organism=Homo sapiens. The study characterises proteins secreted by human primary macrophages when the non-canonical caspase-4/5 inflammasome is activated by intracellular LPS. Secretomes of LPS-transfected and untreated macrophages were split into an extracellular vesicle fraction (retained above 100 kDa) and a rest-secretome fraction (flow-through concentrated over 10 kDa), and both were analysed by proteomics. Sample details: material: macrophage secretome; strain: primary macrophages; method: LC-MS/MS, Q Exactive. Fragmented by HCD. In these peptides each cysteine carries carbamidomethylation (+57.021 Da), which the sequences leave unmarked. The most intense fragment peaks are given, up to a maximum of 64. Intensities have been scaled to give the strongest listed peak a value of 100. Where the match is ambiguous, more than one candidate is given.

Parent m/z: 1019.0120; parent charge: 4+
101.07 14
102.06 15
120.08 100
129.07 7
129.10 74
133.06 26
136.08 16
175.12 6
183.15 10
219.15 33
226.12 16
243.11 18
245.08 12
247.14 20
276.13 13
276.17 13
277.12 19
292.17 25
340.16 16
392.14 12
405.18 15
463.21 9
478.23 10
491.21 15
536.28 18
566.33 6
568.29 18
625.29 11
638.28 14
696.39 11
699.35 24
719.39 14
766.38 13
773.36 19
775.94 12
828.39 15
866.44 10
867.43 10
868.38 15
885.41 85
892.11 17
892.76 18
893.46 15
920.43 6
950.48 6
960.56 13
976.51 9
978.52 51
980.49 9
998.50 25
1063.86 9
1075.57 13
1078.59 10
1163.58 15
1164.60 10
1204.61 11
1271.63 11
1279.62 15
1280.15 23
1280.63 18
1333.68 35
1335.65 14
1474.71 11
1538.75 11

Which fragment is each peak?
120.08 (imm. F), 885.41 (y7), 1333.68 (b11), 219.15 (a2), 133.06 (y1), 998.50 (y8), 292.17 (int. YK), 699.35 (y5), 247.14 (b2), 277.12 (int. EF), 536.28 (y4), 243.11 (y2-H2O), 568.29 (int. PLVEE), 340.16 (int. PQN), 136.08 (imm. Y), 226.12 (int. PQ), 102.06 (imm. E), 491.21 (b4), 405.18 (int. FEQ), 893.46 (b15++), 868.38 (y7-NH3), 1279.62 (b21++), 828.39 (y6), 101.07 (imm. Q), 638.28 (b5), 276.13 (int. FQ), 276.17 (int. FK), 766.38 (b6), 1075.57 (b9), 392.14 (int. FDE), 245.08 (int. DE), 1204.61 (b10), 1271.63 (b31+++), 478.23 (int. GEYK), 980.49 (y8-H2O), 976.51 (b8), 566.33 (int. PQNLI)

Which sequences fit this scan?
VFDEFKPLVEEPQNLIKQNCELFEQLGEYKFQN, very high, 99%

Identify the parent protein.
Albumin (ALB, P02768), residues 397 to 429.

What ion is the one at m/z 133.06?
The peak at m/z 133.06 is y1: the last residue (N), charge 1+.

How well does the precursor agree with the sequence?
The calculated m/z comes out at 1019.0055, for an error of +6.4 ppm.

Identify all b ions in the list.
b2, b4, b5, b6, b8, b9, b10, b11, b15, b21 and b31.